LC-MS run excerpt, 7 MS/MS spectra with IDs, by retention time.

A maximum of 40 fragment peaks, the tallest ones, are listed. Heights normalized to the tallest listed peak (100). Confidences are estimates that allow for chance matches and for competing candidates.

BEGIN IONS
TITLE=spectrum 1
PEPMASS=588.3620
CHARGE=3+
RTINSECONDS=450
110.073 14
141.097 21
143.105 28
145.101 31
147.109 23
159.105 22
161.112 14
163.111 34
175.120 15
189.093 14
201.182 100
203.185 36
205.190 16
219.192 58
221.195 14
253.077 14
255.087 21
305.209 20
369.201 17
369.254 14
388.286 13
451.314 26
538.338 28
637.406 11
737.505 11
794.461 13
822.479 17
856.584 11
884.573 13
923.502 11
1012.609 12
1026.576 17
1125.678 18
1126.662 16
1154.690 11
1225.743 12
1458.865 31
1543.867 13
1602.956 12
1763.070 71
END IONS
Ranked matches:
1. (itraq8)-K(itraq8)FQNVSK(itraq8) (prob. 0.90)
Peak assignments: 305.209: tag ion; 369.254: b1++; 451.314: y1; 538.338: y2; 637.406: y3; 737.505: b1; 856.584: a2; 884.573: b2; 1012.609: b3; 1026.576: y6; 1126.662: b4; 1225.743: b5; 1763.070: parent

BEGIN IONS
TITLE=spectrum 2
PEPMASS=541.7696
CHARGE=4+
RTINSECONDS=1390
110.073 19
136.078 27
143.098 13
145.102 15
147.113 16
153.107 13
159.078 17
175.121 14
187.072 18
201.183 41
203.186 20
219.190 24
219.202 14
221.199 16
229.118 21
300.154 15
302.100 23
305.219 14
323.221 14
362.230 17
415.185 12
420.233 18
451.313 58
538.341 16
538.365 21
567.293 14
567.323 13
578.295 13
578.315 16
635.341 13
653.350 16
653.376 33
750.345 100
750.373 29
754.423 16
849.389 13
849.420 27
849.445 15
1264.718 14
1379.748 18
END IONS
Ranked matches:
1. (itraq8)-GTDGDVIDADFTDSK(itraq8) (prob. 0.99)
Peak assignments: 300.154: int IDA; 362.230: b1; 451.313: y1; 538.341: y2; 578.315: b3; 635.341: b4; 653.376: y3; 750.345: b5; 754.423: y4; 849.420: b6

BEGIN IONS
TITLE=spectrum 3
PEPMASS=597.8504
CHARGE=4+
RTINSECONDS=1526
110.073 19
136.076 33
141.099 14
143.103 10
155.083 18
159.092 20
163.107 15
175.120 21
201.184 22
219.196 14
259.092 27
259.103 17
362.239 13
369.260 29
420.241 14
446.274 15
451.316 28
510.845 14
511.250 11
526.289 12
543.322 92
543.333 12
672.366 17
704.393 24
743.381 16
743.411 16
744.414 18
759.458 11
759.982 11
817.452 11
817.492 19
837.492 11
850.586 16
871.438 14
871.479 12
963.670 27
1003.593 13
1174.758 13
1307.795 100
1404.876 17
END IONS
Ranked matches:
1. (itraq8)-K(itraq8)LIGATDPLQAEPGTIR (prob. 0.99)
Peak assignments: 155.083: int PG; 175.120: y1; 369.260: b1++; 446.274: y4; 526.289: y5-NH3; 543.322: y5; 672.366: y6; 743.411: y7; 817.452: y16-H2O++; 850.586: b2; 871.479: y8; 963.670: b3; 1174.758: b6-H2O; 1307.795: b7; 1404.876: b8

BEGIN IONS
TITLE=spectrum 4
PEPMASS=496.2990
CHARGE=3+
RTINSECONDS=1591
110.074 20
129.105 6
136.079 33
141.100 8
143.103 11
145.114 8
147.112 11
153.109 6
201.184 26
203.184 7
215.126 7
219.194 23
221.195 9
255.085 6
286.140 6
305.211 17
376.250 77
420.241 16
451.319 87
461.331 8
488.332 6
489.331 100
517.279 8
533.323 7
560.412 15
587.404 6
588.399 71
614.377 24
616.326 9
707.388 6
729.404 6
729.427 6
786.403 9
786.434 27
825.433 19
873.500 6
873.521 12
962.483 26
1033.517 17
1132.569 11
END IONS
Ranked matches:
1. (itraq8)-ALVLGDYK(itraq8) (prob. 0.99)
Peak assignments: 286.140: int LGD; 305.211: tag ion; 376.250: b1; 451.319: y1; 461.331: a2; 489.331: b2; 560.412: a3; 588.399: b3; 614.377: y2; 729.404: y3; 786.434: y4; 873.521: b6

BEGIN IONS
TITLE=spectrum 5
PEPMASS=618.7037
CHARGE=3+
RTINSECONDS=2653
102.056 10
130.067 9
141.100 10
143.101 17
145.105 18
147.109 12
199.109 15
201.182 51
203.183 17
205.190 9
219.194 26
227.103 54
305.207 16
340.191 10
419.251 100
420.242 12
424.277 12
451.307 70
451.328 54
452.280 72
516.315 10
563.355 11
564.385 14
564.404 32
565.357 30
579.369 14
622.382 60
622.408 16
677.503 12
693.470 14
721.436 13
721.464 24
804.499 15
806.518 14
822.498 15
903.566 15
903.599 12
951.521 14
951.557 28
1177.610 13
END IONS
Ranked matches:
1. (itraq8)-FLGVTEPELLK(itraq8) (prob. 0.99)
Peak assignments: 424.277: a1; 451.307: y1; 452.280: b1; 564.404: y2; 565.357: b2; 622.382: b3; 721.464: b4; 804.499: b5-H2O; 806.518: y4; 822.498: b5; 903.566: y5; 951.557: b6

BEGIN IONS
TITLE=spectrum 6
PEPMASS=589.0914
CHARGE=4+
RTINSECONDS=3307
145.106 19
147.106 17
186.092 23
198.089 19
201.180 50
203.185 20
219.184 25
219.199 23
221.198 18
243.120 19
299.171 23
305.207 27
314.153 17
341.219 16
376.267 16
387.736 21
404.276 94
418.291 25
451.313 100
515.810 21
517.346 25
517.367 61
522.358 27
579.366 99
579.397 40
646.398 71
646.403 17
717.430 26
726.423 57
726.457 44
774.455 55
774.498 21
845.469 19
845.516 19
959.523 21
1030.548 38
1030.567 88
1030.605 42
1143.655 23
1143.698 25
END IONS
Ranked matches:
1. (itraq8)-VIEAGANALVAGSAVFGAK(itraq8) (prob. 0.99)
Peak assignments: 305.207: tag ion; 404.276: b1; 451.313: y1; 517.367: b2; 522.358: y2; 579.366: y3; 646.403: b3; 717.430: b4; 726.457: y4; 774.455: b5; 845.469: y16-H2O++; 845.516: b6; 959.523: b7; 1030.567: b8; 1143.655: b9

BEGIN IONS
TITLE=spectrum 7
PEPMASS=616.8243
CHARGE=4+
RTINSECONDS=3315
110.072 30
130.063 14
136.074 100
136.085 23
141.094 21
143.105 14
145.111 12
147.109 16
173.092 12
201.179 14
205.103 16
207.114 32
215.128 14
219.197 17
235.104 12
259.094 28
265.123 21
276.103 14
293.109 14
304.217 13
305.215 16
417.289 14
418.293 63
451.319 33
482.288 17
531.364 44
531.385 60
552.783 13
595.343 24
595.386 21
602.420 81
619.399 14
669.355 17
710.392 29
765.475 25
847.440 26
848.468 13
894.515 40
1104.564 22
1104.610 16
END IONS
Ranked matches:
1. (itraq8)-LLAYEYATMGSLHDILHGR (prob. 0.99)
Peak assignments: 110.072: immonium H; 136.074: immonium Y; 173.092: int AT; 276.103: int MGS; 418.293: b1; 482.288: y4; 531.385: b2; 602.420: b3; 710.392: y6; 765.475: b4; 847.440: y7; 894.515: b5; 1104.610: y10

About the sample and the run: The sample is from Arachis hypogaea. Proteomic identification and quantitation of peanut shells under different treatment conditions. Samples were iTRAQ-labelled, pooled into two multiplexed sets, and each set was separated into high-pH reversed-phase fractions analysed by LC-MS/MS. The sample: run type: fraction series; material: shell; extract: high-pH reversed-phase peptide fraction; itraq channels: mixed treatment conditions. The digest was prepared with trypsin. The mass spectrometer used for acquisition was TripleTOF 5600.